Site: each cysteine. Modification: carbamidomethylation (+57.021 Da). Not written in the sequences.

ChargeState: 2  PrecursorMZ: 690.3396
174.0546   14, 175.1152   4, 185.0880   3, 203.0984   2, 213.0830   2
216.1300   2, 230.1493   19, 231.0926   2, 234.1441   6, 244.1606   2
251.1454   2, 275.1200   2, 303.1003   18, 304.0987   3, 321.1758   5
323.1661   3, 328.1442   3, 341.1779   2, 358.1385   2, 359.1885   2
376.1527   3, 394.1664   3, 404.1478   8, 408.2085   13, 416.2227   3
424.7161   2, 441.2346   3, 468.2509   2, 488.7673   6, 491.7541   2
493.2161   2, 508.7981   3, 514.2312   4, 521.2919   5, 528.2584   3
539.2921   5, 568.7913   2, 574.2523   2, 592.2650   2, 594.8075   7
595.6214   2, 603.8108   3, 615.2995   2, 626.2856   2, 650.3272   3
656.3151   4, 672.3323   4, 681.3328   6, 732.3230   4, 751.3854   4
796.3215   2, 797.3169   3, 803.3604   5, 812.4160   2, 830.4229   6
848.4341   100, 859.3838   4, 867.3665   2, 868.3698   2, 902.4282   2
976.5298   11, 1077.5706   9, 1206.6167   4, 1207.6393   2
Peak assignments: 234.1441 = y2 | 321.1758 = y3 | 408.2085 = y4 | 521.2919 = y5 | 650.3272 = y6 | 751.3854 = y7 | 848.4341 = y8 | 424.7161 = y8^2+ | 976.5298 = y9 | 488.7673 = y9^2+ | 1077.5706 = y10 | 539.2921 = y10^2+ | 1206.6167 = y11 | 603.8108 = y11^2+ | 303.1003 = b2 | 404.1478 = b3 | 859.3838 = b7 | 830.4229 = y8-H2O | 594.8075 = y11-H2O^2+ | 514.2312 = b4-H2O | 376.1527 = a3 | 681.3328 = precursor-H2O^2+ | 230.1493 = internal-TK | 341.1779 = internal-ETK-H2O | 359.1885 = internal-ETK | 441.2346 = internal-PTEI | 615.2995 = internal-PTEISS
Likeliest peptide: [+42.0106]-METKPTEISSSK (99%)
Elemental formula: C57H98N14O23S
Precursor mass error: -0.3 ppm
Intensity explained: 72%

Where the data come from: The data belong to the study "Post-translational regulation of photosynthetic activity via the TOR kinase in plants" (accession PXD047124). Organism: Nicotiana benthamiana. Sample details: material: leaf; treatment: AZD-8055 (TOR inhibitor); dose: 10 µM. The protease used was trypsin. Fragmentation by HCD; spectra measured on Q Exactive.